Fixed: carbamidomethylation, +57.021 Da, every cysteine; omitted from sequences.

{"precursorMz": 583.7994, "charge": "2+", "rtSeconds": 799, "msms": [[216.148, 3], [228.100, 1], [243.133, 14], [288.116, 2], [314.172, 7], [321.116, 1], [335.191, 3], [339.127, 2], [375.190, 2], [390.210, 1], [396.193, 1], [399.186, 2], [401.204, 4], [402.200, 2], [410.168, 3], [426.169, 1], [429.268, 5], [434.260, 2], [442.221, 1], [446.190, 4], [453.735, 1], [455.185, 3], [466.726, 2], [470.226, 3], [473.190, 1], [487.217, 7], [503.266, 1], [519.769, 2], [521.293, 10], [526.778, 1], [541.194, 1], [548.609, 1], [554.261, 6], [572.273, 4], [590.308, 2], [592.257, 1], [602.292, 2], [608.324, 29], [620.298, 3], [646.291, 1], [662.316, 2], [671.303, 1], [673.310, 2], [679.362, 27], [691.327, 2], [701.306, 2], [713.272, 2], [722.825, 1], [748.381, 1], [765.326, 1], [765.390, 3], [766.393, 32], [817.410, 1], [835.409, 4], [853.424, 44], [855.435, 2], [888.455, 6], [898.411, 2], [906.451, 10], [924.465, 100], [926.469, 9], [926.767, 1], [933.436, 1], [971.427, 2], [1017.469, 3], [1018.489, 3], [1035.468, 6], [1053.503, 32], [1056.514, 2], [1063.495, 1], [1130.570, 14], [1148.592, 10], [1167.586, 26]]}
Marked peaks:
ion	m/z
y3	335.191
y4	434.260
y5	521.293
y6	608.324
y7	679.362
y8	766.393
y9	853.424
y10	924.465
y11	1053.503
b2	243.133
b3	314.172
b4	401.204
y6-H2O	590.308
y8-H2O	748.381
y8-NH3 2+	375.190
y9-H2O	835.409
y10-H2O	906.451
y10-H2O 2+	453.735
b5-H2O	470.226
internal-EAS	288.116
Rank 1: IEASSASSVTSK
Assignment confidence: near certain
Elemental formula: C47H83N13O21 | Calculated monoisotopic mass: 1165.5826 Da | Precursor error: +1.4 ppm | Bond coverage: 9 of 11 | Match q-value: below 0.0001 | Organism: Flavobacterium johnsoniae | Neutral mass: 1165.584 Da | Order not fixed by the main ion series: T10-K12

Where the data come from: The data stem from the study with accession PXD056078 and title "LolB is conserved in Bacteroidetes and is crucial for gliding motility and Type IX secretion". The analysed material came from Flavobacterium johnsoniae. Peptides were produced with trypsin as the protease. MS used: timsTOF Pro.